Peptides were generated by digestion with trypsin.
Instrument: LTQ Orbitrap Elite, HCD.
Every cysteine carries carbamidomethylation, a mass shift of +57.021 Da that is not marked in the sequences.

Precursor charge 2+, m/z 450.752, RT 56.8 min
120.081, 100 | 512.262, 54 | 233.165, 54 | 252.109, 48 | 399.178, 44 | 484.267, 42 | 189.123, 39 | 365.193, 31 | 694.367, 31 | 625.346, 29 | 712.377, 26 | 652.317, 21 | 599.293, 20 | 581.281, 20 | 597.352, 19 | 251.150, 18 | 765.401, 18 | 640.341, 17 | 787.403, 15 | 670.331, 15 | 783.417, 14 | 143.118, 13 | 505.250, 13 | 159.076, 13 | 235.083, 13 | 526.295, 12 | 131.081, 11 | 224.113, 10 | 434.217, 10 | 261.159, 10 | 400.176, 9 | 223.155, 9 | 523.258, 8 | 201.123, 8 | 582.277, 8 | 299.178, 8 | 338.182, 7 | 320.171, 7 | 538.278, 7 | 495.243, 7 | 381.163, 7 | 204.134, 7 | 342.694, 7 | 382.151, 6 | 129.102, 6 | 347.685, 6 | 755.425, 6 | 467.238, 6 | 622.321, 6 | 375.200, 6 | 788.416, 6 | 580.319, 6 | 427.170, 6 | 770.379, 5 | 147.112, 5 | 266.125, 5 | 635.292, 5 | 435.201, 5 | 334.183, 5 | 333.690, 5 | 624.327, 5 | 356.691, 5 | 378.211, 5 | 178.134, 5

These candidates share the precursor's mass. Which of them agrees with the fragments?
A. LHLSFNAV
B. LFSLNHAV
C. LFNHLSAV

Chosen: C (LFNHLSAV). Matched fragment ions of the b and y series: 6 for A, 7 for B and 11 for C.

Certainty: high
Assigned peaks: 120.08 F immonium, 131.08 internal-SA-28, 159.08 internal-SA, 189.12 y2, 201.12 internal-LS, 223.16 internal-HL-28, 224.11 internal-NH-28, 233.17 a2, 251.15 internal-HL, 252.11 internal-NH, 261.16 b2, 320.17 internal-HLS-18, 338.18 internal-HLS, 347.69 b6-18^2+, 356.69 b6^2+, 365.19 internal-NHL, 375.20 b3, 399.18 internal-FNH, 484.27 a4, 512.26 b4, 526.30 y5, 597.35 a5, 625.35 b5, 640.34 y6, 694.37 b6-18, 712.38 b6, 765.40 b7-18, 770.38 y7-17, 783.42 b7, 787.40 y7